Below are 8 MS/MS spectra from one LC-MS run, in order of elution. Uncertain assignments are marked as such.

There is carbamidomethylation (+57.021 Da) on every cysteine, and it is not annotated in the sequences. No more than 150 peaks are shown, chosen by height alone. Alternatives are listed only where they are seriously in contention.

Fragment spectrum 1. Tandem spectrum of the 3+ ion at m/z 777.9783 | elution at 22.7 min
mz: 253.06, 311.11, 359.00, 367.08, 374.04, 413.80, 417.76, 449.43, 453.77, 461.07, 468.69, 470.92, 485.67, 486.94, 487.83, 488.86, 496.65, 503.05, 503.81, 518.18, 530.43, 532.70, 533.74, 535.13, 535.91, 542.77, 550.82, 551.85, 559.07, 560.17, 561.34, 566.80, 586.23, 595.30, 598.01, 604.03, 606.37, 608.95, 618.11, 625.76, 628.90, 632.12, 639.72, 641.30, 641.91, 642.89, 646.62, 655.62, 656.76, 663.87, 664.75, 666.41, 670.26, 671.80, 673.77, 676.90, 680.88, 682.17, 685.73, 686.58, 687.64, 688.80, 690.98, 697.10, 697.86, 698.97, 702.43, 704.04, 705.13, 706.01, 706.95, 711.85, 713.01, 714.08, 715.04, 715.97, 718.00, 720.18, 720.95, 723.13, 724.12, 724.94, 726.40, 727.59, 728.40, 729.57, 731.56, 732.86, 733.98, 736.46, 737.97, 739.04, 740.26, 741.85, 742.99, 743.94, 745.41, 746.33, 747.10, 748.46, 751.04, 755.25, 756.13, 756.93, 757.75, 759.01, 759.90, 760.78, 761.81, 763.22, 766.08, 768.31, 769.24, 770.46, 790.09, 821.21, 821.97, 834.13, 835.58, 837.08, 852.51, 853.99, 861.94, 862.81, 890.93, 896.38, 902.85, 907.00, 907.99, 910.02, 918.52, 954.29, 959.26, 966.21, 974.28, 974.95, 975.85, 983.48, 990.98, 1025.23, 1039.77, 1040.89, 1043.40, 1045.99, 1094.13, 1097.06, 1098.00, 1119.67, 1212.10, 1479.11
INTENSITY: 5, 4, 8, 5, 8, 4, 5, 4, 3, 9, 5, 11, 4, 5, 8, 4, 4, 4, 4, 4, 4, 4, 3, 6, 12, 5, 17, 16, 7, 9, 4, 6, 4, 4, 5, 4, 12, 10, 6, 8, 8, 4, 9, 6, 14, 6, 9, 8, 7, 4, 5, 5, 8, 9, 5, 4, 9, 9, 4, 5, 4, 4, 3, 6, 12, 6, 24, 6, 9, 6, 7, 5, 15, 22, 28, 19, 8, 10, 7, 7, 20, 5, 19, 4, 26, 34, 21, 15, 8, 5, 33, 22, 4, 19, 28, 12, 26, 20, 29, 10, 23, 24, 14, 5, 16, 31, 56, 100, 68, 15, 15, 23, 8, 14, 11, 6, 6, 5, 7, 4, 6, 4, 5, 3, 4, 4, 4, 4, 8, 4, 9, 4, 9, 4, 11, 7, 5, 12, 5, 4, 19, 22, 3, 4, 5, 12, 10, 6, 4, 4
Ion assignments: 606.37 -> b10^2+ | 983.48 -> y16^2+ | 682.17 -> y11^2+ | 253.06 -> b2
Peptide call: HDLENEDDNEEEDEDEAKR picked at isotope +1
Reliability: 99%
Share of listed intensity explained: 2%
Observed mass: 2330.913 Da (M+1 peak)
Order not fixed by the main ion series: H1-D2, E4-D8, N9-E10, E11-R19

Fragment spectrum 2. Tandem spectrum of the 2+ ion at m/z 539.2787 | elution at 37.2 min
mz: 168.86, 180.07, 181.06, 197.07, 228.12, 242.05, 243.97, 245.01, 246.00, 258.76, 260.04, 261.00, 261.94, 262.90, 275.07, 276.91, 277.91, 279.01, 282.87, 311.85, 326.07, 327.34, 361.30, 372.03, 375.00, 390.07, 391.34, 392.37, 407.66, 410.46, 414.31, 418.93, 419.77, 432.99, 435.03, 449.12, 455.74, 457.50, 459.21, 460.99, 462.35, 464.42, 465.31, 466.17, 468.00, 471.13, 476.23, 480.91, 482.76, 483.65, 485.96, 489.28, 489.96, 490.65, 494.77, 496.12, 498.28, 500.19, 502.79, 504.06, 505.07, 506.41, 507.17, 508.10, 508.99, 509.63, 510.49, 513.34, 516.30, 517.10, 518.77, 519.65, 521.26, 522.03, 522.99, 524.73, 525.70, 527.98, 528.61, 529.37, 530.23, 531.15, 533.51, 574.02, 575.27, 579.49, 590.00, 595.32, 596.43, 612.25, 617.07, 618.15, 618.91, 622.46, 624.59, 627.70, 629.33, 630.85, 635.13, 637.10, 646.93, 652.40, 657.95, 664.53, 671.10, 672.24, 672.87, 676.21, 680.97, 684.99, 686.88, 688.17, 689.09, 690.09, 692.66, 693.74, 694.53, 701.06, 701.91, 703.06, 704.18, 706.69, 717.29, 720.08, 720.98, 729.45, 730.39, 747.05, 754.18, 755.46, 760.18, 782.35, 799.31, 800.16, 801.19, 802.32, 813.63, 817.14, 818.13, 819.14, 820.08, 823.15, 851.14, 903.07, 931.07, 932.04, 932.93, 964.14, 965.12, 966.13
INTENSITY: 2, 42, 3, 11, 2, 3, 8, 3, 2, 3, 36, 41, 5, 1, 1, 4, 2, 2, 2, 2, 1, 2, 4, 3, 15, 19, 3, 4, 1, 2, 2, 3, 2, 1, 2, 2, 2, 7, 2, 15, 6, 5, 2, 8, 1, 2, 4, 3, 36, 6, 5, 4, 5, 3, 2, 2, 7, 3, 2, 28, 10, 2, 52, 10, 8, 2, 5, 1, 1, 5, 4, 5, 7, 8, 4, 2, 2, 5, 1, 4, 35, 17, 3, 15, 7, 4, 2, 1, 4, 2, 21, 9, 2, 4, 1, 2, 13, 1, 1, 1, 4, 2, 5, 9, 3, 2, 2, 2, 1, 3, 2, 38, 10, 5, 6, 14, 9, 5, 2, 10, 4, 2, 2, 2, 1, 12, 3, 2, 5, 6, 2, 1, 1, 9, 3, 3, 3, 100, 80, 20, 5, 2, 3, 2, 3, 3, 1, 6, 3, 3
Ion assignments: 817.14 -> y7 | 261.00 -> b2 | 688.17 -> y6 | 482.76 -> y8^2+ | 260.04 -> y2 | 530.23 -> precursor-H2O^2+ | 504.06 -> y4 | 617.07 -> y5 | 390.07 -> b3 | 460.99 -> b4 | 574.02 -> b5 | 375.00 -> y3 | 703.06 -> b6 | 689.09 -> y6 M+1 | 505.07 -> y4 M+1 | 800.16 -> b7-H2O or y7-NH3 | 618.15 -> y5 M+1 | 704.18 -> b6 M+1 | 372.03 -> b3-H2O
Peptide call: LM(+15.99)EAIEDLK
Reliability: 99%
Share of listed intensity explained: 41%
Observed mass: 1076.543 Da
Order not fixed by the main ion series: L8-K9

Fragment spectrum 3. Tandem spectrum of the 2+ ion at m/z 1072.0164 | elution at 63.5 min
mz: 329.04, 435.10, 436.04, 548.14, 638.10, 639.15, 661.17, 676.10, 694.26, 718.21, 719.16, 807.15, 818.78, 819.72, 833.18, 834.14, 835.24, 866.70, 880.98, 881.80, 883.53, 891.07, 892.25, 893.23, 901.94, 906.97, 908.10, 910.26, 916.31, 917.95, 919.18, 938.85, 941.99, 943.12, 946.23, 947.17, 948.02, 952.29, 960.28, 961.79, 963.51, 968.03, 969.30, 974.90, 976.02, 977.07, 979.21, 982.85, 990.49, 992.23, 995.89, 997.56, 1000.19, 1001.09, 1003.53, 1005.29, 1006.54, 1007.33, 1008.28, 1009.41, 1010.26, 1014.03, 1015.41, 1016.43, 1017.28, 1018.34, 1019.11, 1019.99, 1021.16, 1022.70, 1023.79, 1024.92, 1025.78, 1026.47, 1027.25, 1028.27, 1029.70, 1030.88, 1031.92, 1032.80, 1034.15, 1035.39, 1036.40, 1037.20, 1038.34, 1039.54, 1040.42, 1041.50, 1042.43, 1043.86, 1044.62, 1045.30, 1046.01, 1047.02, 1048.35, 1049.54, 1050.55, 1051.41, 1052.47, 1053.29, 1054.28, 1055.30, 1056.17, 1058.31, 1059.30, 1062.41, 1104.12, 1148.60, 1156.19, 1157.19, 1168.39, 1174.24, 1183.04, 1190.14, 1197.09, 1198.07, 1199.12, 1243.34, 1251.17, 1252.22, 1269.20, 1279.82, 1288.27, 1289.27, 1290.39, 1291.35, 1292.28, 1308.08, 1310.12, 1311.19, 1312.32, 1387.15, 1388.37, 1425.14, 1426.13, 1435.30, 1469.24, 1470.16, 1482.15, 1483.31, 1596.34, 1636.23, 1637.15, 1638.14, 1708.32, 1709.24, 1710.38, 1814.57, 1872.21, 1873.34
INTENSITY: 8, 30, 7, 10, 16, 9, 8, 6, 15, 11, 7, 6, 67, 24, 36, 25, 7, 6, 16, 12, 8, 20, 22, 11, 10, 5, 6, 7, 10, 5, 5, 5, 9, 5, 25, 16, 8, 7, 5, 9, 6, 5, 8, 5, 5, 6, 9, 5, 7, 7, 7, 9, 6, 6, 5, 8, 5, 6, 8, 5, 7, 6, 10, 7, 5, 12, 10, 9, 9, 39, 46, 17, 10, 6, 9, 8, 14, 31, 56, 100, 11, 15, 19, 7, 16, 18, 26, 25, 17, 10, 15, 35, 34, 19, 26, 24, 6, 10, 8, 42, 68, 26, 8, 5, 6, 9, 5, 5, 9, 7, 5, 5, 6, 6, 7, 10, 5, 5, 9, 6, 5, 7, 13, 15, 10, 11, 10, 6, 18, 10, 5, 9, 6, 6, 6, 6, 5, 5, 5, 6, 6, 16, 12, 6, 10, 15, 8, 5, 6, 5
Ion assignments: 833.18 -> y7 | 1045.30 -> y9 | 435.10 -> y3 | 834.14 -> y7 M+1 | 946.23 -> y8 | 947.17 -> y8 M+1 | 718.21 -> y6 | 548.14 -> y4 | 1015.41 -> y17^2+ | 661.17 -> y5 | 969.30 -> b8 | 436.04 -> y3 M+1 | 719.16 -> y6 M+1
Peptide call: LAEYM(+15.99)TDEEVLN(+0.98)GIIYPR
Reliability: 65%
Observed mass: 2142.018 Da

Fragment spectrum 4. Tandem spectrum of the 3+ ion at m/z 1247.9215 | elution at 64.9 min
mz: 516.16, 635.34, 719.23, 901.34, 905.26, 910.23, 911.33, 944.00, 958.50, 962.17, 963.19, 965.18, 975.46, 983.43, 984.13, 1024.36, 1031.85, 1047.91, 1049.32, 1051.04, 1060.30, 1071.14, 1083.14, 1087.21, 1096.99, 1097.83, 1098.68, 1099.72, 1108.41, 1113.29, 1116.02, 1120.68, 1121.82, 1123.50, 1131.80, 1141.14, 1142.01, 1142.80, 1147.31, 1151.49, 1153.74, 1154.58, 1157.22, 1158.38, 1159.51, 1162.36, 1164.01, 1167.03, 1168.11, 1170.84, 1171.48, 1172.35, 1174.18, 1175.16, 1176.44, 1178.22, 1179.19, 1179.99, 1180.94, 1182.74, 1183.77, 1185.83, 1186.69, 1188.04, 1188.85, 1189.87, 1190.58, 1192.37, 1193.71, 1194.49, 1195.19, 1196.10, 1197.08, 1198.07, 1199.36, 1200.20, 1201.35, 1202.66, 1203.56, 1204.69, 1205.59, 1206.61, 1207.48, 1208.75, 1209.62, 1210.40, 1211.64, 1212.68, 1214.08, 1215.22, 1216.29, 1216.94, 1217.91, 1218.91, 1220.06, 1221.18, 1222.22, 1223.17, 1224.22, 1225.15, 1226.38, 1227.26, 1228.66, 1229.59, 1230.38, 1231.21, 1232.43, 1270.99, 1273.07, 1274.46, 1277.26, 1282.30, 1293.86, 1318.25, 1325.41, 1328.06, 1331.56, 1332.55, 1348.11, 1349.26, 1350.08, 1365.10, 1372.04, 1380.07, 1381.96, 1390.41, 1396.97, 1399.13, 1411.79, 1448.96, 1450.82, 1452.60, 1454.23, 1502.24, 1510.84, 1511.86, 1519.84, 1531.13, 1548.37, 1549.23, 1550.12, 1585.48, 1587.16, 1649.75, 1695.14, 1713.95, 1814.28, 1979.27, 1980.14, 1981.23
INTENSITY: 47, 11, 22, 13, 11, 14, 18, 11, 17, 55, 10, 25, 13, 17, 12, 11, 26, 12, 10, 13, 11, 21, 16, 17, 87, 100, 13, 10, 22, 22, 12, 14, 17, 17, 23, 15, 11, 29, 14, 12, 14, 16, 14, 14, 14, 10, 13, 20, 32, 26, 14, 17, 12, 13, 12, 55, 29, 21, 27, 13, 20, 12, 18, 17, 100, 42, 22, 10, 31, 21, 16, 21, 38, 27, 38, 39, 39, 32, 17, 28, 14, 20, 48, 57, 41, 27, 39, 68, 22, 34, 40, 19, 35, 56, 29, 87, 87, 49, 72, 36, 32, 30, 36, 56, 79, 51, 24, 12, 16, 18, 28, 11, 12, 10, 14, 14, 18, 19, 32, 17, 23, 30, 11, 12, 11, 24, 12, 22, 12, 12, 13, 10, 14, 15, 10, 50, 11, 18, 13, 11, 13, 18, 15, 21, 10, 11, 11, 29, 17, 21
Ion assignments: 1188.85 -> y23^2+ | 1511.86 -> b28^2+ | 1197.08 -> b21^2+ | 1390.41 -> b25^2+ | 719.23 -> y7 | 1454.23 -> y28^2+ | 1396.97 -> y27^2+ | 1047.91 -> y20^2+ | 1282.30 -> b23^2+
Peptide call: TTIQEFNDESAEPLADKM(+15.99)ENLAVSEGGEPSFAGLK picked at isotope +1
Reliability: 60%
Observed mass: 3740.743 Da (M+1 peak)

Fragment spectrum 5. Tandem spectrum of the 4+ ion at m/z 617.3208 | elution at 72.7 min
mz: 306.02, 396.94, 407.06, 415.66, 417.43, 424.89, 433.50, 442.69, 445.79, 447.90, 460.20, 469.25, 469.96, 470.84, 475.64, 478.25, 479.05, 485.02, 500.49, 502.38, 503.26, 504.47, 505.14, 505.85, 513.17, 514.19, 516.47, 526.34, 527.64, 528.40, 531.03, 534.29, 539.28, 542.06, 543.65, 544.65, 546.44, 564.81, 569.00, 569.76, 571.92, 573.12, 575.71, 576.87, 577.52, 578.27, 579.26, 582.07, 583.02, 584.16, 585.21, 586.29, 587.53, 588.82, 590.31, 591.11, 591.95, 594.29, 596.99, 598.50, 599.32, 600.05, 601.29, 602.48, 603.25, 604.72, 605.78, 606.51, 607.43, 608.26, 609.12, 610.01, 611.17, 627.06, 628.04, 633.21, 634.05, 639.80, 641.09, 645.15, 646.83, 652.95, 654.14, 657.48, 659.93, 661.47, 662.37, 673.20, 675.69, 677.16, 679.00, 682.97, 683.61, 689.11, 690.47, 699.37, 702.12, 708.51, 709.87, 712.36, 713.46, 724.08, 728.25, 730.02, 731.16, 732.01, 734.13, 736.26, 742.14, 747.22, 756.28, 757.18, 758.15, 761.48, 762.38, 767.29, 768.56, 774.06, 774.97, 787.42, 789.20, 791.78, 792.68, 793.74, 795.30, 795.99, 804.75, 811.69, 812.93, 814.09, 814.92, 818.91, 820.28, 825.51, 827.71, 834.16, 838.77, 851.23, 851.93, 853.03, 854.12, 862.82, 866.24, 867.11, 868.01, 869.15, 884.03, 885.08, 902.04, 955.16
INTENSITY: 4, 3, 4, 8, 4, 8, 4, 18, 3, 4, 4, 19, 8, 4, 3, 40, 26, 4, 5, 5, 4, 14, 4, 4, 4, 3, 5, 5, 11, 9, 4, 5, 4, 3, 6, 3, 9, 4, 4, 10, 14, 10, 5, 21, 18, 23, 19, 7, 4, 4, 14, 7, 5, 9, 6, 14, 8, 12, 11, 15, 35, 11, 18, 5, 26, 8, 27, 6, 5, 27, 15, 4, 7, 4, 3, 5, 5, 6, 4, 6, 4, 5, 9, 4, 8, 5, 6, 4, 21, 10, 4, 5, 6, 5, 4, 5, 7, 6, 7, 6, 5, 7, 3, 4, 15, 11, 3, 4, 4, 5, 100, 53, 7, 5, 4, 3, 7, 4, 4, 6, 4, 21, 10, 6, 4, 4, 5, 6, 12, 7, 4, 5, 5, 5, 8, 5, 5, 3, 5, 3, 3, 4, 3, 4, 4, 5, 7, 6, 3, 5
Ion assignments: 756.28 -> y15^2+ | 478.25 -> b10^2+ | 791.78 -> y16^2+ | 827.71 -> y17^2+
Peptide call: ETIVEVAAAAPPSEAEAVAEEAALK
Reliability: 40%
Observed mass: 2465.254 Da

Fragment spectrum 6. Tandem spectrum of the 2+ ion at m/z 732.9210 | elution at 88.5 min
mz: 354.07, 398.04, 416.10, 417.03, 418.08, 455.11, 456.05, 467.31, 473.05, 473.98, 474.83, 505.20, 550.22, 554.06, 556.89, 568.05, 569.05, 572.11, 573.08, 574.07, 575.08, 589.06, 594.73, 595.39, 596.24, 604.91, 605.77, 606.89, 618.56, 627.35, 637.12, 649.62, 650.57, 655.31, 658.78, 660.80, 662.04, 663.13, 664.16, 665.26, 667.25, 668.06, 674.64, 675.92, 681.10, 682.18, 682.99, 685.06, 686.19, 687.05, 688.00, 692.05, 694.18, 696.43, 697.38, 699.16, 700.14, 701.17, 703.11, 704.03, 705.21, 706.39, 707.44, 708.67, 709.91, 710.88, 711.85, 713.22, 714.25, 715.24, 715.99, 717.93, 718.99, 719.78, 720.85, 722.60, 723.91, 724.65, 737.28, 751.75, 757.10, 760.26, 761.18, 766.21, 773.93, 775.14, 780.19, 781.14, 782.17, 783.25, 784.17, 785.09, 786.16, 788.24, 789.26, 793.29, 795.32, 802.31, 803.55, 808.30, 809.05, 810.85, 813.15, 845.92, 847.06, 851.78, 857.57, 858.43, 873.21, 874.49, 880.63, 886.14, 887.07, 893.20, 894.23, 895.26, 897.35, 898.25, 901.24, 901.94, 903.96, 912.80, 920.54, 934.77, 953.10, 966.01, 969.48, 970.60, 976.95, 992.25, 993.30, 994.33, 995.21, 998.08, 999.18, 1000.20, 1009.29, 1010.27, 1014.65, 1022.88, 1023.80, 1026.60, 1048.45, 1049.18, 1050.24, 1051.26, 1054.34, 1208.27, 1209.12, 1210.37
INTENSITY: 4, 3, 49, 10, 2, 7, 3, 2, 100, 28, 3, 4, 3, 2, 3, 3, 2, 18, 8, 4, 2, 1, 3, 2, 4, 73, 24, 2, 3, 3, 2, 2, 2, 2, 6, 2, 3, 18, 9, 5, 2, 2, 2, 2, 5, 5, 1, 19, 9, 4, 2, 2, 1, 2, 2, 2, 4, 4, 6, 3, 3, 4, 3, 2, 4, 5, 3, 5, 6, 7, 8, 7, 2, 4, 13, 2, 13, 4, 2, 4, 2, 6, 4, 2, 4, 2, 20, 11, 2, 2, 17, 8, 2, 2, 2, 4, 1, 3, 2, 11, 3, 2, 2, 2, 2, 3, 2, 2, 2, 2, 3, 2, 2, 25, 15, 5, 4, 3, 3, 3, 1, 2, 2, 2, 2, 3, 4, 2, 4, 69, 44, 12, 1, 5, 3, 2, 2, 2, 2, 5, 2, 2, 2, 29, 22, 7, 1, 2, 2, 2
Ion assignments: 473.05 -> y5 | 604.91 -> y12^2+ | 992.25 -> b9 | 416.10 -> y4 | 993.30 -> b9 M+1 | 1049.18 -> b10 | 473.98 -> y5 M+1 | 893.20 -> b8 | 1050.24 -> b10 M+1 | 780.19 -> b7 | 685.06 -> y7 | 572.11 -> y6 | 663.13 -> b6-H2O | 784.17 -> y8 | 894.23 -> b8 M+1 | 723.91 -> precursor-H2O^2+ | 781.14 -> b7 M+1 | 417.03 -> y4 M+1 | 664.16 -> b6-H2O M+1 | 686.19 -> y7 M+1 | 785.09 -> y8 M+1 | 573.08 -> y6 M+1 | 681.10 -> b6 | 897.35 -> y9 | 568.05 -> b5 | 898.25 -> y9 M+1
Peptide call: (+27.99)-EVPLTLVLVGPDGK
Reliability: 90%
Share of listed intensity explained: 61%
Observed mass: 1463.827 Da
Order not fixed by the main ion series: E1-V2, P3-T5, P11-K14

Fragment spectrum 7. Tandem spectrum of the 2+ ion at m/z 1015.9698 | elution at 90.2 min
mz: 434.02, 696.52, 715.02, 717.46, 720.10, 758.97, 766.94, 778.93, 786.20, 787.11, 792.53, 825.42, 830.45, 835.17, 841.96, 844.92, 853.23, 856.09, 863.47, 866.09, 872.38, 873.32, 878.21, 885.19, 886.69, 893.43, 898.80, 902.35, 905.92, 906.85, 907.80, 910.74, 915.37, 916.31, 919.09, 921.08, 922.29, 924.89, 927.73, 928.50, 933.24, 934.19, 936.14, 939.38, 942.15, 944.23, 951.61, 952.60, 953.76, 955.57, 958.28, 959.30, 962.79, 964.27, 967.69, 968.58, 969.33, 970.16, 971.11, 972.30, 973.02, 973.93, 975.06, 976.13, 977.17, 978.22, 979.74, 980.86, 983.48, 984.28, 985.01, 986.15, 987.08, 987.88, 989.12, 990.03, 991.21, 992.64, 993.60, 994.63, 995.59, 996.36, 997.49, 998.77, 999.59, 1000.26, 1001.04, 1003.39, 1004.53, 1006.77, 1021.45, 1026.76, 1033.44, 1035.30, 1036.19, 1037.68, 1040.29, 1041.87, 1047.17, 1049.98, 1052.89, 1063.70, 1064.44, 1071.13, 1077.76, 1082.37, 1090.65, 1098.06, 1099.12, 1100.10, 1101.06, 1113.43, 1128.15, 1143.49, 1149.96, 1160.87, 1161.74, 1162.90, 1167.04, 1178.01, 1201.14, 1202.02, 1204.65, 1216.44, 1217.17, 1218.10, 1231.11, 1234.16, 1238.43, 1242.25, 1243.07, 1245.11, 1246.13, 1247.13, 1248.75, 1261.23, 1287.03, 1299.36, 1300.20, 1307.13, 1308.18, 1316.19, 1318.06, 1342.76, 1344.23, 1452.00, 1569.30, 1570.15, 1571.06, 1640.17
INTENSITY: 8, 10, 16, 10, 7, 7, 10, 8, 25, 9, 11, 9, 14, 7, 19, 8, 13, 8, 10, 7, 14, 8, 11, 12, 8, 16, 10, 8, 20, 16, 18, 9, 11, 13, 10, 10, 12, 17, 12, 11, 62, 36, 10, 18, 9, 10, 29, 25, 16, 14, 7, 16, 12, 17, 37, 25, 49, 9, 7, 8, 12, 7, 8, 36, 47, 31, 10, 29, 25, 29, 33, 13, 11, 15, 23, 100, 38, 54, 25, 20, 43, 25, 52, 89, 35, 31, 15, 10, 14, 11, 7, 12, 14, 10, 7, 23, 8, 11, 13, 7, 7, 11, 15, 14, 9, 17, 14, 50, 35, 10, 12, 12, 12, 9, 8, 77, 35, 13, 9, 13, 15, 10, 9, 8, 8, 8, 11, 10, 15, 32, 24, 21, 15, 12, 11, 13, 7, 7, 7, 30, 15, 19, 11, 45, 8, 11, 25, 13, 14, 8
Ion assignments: nothing assigned
Peptide call: no reliable match
Observed mass: 2029.925 Da

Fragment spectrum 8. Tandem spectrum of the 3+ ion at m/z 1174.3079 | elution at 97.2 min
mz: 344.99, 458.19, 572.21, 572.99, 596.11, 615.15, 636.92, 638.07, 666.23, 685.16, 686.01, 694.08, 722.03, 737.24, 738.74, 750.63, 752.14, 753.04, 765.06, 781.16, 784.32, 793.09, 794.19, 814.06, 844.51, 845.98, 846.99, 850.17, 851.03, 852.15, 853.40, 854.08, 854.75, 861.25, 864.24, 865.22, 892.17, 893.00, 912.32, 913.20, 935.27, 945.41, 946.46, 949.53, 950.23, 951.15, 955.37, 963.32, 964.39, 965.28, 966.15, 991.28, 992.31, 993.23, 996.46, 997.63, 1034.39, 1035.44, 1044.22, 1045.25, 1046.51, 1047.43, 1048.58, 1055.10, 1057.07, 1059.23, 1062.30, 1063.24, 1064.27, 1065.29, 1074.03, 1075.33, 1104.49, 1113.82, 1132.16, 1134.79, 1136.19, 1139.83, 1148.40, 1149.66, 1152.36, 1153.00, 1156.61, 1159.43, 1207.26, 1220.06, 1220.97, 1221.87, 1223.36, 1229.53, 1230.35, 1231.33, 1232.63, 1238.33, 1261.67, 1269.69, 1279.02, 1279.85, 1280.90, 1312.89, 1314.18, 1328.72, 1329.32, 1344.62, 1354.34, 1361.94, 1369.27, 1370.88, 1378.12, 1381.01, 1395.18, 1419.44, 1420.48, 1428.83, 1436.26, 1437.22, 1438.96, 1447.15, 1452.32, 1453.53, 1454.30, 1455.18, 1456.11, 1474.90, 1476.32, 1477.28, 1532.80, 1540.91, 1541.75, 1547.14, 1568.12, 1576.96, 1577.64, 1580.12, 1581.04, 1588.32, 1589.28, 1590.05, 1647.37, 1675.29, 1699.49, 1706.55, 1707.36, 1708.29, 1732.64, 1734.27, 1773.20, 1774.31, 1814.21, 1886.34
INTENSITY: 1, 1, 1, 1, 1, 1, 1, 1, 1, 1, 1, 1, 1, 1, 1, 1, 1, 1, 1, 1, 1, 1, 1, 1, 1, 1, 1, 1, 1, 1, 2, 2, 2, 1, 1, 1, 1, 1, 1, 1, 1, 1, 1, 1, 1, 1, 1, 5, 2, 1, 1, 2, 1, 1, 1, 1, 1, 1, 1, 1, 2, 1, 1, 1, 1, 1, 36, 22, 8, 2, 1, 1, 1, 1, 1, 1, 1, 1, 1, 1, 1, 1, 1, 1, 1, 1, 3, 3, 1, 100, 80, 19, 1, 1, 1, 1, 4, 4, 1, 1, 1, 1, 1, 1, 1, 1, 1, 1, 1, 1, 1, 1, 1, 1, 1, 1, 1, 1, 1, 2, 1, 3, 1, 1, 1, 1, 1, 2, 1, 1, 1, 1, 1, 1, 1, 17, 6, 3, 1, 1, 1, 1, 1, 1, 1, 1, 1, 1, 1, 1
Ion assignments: 1229.53 -> y23^2+ | 1062.30 -> b11 | 1063.24 -> b11 M+1 | 1588.32 -> b31^2+ | 1279.02 -> y24^2+ | 1540.91 -> y29^2+
Peptide call: VGLVAPIDVVVPPGNTGLDPSQTSFFQVLNIPTK picked at isotope +1
Reliability: 90%
Share of listed intensity explained: 45%
Observed mass: 3519.902 Da (M+1 peak)
Order not fixed by the main ion series: V1-A5, P6-V10, P12-I31, P32-K34

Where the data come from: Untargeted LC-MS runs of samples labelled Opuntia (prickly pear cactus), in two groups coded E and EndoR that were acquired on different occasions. The enzyme used for digestion was trypsin. Fragmentation type: CID. MS2 resolution: low (0.5 m/z tolerance).